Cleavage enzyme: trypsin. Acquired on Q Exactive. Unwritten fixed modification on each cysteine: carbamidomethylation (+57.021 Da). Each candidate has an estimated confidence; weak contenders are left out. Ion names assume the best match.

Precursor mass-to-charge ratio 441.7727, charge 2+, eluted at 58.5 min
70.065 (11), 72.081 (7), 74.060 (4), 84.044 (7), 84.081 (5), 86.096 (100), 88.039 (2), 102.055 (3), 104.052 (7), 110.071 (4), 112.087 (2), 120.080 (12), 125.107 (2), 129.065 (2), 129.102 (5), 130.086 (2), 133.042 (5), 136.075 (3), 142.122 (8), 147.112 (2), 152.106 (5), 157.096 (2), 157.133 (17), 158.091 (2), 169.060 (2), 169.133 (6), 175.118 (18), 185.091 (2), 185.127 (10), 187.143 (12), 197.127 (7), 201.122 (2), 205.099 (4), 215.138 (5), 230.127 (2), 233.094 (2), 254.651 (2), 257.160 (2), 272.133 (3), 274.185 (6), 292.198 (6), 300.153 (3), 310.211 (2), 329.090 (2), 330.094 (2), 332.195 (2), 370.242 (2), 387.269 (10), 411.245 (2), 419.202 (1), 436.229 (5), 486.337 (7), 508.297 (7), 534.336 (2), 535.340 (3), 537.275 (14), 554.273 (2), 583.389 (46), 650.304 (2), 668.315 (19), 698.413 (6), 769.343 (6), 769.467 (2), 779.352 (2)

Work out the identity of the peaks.
175.12 y1 +R; 274.19 y2 +V; 387.27 y3 +L; 486.34 y4 +V; 583.39 y5 +P; 292.20 y5 2+; 698.41 y6 +D; 185.13 b2 +LA; 300.15 b3 +D; 158.09 y1-NH3; 257.16 y2-NH3; 370.24 y3-NH3; 157.13 a2; 169.13 internal PV-CO; 197.13 internal PV; 310.21 internal PVL; 70.07 imm. P; 72.08 imm. V; 86.10 imm. L/I; 88.04 imm. D; 112.09 imm. R-NH3

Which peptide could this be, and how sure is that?
LADPVLVR
Posterior probability: 99%

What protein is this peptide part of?
PACSIN (MEDL_31775, A0A8S3SMM5), residues 517 to 524.

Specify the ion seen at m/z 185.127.
Ion b2 is the peak at m/z 185.127: the first 2 residues (LA), charge 1+.

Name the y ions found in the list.
y1, y2, y3, y4, y5 and y6.